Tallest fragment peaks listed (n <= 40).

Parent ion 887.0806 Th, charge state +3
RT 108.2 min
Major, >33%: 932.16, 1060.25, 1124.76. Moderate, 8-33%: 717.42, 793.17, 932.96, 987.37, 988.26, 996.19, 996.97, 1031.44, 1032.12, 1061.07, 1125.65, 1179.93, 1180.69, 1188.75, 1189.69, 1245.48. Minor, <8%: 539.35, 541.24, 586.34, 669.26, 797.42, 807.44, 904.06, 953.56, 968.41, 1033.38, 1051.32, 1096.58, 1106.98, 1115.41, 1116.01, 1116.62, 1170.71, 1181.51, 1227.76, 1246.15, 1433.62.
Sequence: AVLQEGAQGVC[Carbamidomethyl]ISSYQGGHMEYFK
Conf.: very high
Molecular formula: C116H175N31O37S2 | Calculated mass: 2658.2207 Da | Precursor error: -0.3 ppm | Source protein: Fused isobutyryl-CoA mutase (icmF, A0A162G9V9) | Position in protein: 54-77 | Species: Bdellovibrio bacteriovorus
Fragment annotation: 541.24 = b5, 586.34 = y4, 669.26 = b7, 717.42 = y5 or y12^2+, 797.42 = b8, 932.16 = y16^2+, 953.56 = b10, 968.41 = y8, 987.37 = y17-18^2+ or y17-17^2+, 996.19 = y17^2+, 1031.44 = y18^2+, 1060.25 = y19^2+, 1124.76 = y20^2+, 1179.93 = y21-18^2+ or y21-17^2+, 1188.75 = y21^2+, 1245.48 = y22^2+, 1433.62 = y12

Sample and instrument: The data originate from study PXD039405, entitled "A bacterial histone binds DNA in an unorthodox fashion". Recorded for this sample: organism: Bdellovibrio bacteriovorus; material: cells; extract: sucrose gradient top fraction (soluble cytosolic proteins); method: LTQ Orbitrap Velos, CID, 120 min stepped gradient. Digestion enzyme: trypsin. Ions fragmented via CID. Low-resolution MS/MS; allow 0.5 m/z on fragment masses.